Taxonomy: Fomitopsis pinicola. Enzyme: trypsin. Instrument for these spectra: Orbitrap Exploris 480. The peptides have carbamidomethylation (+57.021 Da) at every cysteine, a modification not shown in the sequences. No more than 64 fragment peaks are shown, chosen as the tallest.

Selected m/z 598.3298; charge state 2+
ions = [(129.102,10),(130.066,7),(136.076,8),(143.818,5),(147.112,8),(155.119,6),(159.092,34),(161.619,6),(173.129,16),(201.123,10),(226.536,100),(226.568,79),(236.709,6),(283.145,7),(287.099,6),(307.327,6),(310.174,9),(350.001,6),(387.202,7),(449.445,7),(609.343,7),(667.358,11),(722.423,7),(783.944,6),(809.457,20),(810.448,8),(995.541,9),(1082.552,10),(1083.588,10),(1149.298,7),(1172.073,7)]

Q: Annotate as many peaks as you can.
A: y1 = 147.112, y2 = 310.174, y4 = 609.343, y5 = 722.423, y6 = 809.457, y7 = 995.541, y8 = 1082.552, b2 = 201.123, b3 = 387.202, y1-H2O = 129.102, a2 = 173.129, imm Y = 136.076, imm W = 159.092

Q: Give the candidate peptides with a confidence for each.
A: LSWSIWLYK (99%)

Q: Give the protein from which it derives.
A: Glycoside hydrolase family 5 protein (DAEQUDRAFT_733680, A0A165KTA7, Daedalea quercina), residues 300 to 308 (shared; other genes: 1).

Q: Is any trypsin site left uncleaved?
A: No, none.

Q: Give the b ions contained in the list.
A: b2 and b3.